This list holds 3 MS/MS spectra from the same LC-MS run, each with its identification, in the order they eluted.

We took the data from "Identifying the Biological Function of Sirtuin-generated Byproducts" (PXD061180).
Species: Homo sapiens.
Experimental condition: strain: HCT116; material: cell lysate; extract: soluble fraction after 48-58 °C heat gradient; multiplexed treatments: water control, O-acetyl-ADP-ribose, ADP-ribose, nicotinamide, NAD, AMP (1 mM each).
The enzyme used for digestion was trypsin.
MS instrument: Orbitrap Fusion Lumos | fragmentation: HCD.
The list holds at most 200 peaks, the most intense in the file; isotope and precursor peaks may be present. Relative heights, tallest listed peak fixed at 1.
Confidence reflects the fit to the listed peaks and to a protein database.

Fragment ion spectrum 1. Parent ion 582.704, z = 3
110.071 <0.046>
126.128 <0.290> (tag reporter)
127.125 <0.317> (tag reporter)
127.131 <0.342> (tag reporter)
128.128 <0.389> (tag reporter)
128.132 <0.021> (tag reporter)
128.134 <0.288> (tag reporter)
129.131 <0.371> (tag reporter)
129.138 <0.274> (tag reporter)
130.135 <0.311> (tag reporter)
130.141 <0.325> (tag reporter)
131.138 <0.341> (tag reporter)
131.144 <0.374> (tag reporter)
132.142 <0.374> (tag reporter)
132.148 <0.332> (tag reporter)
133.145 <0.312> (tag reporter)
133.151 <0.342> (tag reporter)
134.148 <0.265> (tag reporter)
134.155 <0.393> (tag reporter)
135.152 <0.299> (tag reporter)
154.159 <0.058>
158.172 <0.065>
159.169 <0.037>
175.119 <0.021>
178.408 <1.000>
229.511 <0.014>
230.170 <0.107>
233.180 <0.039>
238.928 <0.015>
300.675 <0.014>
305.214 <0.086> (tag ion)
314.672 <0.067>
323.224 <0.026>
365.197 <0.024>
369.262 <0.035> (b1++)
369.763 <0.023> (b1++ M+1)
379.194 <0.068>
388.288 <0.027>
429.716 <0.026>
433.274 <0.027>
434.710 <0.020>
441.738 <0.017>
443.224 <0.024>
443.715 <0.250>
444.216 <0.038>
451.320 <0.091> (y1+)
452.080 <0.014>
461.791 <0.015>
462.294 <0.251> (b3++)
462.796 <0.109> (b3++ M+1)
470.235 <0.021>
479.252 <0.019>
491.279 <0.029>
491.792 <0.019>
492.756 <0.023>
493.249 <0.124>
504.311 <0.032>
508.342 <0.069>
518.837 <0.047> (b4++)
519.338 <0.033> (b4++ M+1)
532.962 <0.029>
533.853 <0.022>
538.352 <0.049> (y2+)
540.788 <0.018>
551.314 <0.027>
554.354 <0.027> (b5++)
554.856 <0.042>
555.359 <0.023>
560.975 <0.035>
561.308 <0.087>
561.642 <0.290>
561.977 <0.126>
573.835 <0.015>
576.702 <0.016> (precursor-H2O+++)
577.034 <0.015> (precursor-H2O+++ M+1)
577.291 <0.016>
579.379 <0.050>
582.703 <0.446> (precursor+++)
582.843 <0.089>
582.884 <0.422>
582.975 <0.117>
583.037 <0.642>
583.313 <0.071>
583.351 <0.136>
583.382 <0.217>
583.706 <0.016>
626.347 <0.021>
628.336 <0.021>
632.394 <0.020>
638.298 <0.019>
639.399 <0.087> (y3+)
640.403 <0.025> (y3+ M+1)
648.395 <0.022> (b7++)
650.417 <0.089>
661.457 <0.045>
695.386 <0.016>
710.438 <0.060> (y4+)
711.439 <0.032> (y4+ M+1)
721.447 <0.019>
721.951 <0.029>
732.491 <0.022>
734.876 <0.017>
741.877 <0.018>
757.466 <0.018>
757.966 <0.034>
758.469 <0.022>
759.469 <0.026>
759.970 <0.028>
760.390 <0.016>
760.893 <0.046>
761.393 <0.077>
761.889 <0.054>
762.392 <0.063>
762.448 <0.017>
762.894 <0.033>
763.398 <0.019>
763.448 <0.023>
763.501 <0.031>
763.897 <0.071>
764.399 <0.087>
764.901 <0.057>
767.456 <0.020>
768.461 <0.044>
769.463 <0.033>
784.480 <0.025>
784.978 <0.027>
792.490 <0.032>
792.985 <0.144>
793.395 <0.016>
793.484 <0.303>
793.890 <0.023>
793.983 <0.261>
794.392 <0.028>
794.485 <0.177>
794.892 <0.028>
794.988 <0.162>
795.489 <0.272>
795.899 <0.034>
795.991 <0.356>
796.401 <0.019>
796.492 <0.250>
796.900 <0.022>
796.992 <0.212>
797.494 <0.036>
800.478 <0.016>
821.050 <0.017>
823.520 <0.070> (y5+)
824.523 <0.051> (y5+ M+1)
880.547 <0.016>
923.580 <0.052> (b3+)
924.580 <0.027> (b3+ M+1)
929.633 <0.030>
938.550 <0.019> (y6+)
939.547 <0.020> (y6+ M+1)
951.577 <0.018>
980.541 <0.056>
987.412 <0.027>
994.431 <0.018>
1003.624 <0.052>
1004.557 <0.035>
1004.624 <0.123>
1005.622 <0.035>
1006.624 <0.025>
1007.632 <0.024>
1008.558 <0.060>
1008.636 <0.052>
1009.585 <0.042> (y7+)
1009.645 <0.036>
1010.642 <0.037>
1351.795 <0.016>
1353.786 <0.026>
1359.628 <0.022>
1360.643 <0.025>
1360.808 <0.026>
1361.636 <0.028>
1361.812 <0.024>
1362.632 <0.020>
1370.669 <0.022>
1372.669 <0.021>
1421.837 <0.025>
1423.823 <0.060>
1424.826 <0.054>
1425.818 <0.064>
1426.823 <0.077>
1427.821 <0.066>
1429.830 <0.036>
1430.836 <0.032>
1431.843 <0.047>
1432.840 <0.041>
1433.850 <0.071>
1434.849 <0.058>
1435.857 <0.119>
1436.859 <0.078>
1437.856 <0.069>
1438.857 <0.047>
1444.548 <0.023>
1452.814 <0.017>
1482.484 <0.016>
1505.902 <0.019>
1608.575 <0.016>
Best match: [TMTpro]-K[TMTpro]ADIATSK[TMTpro]
Assignment confidence: 90%
Precursor neutral mass: 1745.090 Da

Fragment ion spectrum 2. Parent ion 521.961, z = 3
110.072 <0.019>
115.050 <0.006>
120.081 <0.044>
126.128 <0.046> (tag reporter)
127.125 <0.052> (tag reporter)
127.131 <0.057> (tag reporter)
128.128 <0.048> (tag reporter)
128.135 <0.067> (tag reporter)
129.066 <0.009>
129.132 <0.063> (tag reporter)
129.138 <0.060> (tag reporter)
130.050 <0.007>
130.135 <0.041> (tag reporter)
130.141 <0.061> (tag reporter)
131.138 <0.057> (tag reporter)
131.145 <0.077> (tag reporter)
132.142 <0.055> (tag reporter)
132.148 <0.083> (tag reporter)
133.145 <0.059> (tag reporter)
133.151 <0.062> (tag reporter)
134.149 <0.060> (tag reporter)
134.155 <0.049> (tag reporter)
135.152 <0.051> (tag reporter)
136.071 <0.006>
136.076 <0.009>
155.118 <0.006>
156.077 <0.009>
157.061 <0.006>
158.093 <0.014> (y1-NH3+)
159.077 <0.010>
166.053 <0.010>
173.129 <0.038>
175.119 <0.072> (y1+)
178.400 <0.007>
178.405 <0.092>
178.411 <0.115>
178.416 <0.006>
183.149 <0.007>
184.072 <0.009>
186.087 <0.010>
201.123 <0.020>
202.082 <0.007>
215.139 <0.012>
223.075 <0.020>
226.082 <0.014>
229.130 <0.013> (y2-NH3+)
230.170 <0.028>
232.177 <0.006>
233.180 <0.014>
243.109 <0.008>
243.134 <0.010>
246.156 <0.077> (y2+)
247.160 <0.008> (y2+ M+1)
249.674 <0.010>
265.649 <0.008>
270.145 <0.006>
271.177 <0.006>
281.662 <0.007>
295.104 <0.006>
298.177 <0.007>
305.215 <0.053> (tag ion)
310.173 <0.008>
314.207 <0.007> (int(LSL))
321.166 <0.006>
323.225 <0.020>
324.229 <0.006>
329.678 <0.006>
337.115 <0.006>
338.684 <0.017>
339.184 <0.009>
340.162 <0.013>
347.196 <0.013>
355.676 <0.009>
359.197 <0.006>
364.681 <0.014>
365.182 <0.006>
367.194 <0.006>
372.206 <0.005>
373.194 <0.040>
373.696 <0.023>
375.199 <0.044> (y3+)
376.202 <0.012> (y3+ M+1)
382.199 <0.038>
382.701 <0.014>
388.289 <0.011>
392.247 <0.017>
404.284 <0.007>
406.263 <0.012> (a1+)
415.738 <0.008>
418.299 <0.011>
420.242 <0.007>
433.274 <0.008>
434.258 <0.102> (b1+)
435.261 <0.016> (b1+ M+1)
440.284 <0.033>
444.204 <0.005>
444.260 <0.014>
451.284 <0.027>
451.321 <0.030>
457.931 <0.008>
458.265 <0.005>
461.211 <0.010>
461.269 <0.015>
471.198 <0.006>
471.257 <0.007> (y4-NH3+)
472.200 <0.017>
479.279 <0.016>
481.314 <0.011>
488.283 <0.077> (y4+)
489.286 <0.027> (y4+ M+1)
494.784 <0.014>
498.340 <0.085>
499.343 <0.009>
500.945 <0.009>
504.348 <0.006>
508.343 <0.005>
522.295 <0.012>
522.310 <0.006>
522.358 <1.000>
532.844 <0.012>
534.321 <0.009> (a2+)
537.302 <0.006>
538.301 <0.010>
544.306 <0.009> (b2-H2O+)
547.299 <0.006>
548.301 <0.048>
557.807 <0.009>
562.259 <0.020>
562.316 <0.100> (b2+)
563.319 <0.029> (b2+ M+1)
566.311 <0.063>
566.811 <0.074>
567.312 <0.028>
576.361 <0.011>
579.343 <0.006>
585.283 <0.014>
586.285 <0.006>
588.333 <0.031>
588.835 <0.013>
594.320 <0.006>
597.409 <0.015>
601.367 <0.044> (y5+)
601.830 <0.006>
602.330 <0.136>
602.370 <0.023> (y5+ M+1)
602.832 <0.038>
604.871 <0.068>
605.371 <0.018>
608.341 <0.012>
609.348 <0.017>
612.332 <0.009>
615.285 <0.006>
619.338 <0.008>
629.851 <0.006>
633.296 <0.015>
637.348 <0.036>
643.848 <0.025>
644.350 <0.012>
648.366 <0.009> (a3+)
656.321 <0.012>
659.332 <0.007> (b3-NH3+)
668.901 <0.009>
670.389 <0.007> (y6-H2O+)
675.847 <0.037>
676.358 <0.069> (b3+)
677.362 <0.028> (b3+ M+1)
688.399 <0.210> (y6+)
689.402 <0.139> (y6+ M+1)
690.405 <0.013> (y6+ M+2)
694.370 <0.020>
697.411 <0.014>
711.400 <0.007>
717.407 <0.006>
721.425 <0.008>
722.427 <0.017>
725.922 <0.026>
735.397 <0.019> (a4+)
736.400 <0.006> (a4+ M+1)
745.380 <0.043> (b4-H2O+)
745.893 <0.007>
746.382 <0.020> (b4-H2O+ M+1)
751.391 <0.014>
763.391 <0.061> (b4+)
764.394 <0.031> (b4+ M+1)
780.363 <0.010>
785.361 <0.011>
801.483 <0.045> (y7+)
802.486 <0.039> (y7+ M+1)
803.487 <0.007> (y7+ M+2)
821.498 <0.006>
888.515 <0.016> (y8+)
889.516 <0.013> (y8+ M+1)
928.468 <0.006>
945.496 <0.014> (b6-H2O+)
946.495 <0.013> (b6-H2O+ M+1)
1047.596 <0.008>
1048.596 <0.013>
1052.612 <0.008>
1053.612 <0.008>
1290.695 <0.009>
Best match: [TMTpro]-EQNSLSLLEAR
Assignment confidence: 99%
Precursor neutral mass: 1562.861 Da

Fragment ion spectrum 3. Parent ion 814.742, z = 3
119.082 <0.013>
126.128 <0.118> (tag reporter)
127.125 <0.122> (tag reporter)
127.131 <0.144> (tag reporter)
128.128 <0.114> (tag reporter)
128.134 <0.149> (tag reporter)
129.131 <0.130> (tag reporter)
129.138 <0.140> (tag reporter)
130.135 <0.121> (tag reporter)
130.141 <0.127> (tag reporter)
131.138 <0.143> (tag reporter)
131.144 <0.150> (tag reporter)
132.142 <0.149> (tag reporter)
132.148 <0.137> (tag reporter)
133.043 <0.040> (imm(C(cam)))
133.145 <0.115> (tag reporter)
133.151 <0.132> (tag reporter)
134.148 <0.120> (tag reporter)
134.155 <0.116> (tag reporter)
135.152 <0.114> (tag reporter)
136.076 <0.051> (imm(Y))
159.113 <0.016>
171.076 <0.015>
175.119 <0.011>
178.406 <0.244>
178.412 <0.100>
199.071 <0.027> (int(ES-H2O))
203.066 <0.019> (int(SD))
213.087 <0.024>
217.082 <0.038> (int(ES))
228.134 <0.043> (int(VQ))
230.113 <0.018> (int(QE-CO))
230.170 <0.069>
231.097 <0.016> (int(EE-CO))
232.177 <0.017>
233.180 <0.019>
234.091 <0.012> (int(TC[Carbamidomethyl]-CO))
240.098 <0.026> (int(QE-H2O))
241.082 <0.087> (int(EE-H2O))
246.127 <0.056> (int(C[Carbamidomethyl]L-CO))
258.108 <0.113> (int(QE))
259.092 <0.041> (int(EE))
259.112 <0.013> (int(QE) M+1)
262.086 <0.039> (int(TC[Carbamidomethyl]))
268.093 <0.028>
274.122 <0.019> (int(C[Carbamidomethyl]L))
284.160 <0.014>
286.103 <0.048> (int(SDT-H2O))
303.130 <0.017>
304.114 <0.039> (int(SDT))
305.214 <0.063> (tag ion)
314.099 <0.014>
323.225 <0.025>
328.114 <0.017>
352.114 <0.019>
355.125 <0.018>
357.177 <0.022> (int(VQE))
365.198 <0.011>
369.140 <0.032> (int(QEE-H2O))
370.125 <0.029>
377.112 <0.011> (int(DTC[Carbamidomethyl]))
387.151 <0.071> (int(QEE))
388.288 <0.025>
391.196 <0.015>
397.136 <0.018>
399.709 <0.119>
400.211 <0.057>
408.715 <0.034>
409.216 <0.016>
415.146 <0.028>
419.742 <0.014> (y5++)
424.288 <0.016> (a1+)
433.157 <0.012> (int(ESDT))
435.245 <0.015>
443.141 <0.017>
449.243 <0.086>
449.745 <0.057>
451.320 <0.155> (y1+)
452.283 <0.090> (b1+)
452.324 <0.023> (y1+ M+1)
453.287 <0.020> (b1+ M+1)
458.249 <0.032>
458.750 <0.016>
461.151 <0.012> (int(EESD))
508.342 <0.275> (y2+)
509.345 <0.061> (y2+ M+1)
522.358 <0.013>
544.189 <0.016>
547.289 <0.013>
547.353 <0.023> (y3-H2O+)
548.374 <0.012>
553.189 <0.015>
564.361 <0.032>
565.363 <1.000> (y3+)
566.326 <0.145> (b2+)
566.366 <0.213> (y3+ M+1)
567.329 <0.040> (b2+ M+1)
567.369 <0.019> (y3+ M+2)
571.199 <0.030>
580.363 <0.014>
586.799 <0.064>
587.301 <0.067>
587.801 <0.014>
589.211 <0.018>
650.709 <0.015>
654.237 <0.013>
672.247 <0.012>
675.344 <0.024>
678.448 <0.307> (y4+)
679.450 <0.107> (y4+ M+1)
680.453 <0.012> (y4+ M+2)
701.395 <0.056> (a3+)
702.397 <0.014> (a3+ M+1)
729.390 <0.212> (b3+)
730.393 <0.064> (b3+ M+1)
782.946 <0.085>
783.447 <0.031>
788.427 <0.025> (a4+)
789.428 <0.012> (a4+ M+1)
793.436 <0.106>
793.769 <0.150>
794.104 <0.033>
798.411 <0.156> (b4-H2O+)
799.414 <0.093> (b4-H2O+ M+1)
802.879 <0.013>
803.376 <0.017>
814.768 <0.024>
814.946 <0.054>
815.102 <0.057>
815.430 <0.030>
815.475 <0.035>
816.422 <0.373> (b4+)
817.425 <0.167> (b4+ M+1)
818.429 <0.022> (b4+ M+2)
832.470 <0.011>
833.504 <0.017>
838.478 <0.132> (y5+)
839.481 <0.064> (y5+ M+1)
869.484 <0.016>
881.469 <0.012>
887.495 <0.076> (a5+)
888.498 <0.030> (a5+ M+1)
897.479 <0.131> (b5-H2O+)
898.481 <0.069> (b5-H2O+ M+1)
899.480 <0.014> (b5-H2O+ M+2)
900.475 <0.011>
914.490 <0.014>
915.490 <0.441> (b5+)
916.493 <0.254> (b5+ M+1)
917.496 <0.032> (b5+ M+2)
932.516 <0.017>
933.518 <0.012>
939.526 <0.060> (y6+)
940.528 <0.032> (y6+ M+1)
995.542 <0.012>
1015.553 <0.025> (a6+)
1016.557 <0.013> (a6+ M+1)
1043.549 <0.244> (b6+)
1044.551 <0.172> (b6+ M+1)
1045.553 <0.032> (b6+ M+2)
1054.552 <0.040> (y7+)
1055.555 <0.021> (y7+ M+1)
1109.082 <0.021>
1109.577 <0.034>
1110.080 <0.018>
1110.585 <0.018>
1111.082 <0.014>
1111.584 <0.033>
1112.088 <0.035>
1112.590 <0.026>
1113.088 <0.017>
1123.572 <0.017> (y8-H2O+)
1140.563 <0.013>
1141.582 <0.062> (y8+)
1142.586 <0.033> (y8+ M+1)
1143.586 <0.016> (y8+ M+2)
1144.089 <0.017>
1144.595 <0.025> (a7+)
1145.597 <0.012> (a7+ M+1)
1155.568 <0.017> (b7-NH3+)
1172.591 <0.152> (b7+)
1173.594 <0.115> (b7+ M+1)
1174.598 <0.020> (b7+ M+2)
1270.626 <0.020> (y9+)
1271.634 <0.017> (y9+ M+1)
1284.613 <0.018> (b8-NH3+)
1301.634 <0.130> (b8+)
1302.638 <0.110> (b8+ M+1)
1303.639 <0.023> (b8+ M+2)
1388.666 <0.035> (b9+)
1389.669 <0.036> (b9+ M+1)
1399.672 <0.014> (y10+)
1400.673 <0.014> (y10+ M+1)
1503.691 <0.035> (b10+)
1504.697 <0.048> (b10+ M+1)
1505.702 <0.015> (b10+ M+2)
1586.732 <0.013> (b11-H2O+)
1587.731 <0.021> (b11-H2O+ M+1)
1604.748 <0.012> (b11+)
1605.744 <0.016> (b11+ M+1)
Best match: [TMTpro]-FNYSVQEESDTC[Carbamidomethyl]LGGK[TMTpro]
Assignment confidence: 99%
Precursor neutral mass: 2441.204 Da